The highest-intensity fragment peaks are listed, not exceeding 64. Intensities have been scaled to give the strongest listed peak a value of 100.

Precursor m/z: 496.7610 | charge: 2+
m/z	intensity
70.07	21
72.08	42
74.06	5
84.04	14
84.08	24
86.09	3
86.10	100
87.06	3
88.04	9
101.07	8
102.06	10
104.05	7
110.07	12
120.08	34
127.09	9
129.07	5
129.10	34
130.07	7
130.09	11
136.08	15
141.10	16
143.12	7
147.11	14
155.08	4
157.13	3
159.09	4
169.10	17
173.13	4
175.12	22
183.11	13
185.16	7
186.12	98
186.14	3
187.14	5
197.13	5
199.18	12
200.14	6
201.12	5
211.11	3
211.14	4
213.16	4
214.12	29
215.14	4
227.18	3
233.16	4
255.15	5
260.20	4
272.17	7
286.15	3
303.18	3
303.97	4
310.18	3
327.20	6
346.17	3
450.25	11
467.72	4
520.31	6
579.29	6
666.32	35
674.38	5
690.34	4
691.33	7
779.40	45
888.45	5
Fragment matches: {"imm V": 72.08, "imm E-H2O": 84.04, "imm L/I": 86.10, "a(1)": 87.06, "imm Q": 101.07, "imm E": 102.06, "imm F": 120.08, "int. LS-CO": 173.13, "y(1)": 175.12, "int. LS-H2O": 183.11, "int. VL-CO": 185.16, "a(2)": 186.12, "int. LS": 201.12, "int. VL": 213.16, "b(2)": 214.12, "y(2)-NH3": 286.15, "y(2)": 303.18, "b(3)-NH3": 310.18, "b(3)": 327.20, "y(3)": 450.25, "y(4)": 579.29, "y(5)": 666.32, "b(6)": 690.34, "y(6)": 779.40}
Call: NVLSEFQR
ID confidence: 0.99
Modifications: none | Formula: C43H69N13O14 | Monoisotopic mass: 991.5087 Da | Error: -1.3 ppm | Matched intensity: 61% | Backbone bonds with an ion: 6 of 7 | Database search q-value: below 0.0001 | Protein: Dystrophin (Dmd, P11531) | Stretches of unproven order: N1-V2

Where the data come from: Material from Mus musculus was analysed. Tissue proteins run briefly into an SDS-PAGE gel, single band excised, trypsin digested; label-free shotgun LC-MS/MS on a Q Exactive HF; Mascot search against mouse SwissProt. Proteolytic enzyme: trypsin. Fragmentation by HCD; spectra measured on Q Exactive HF.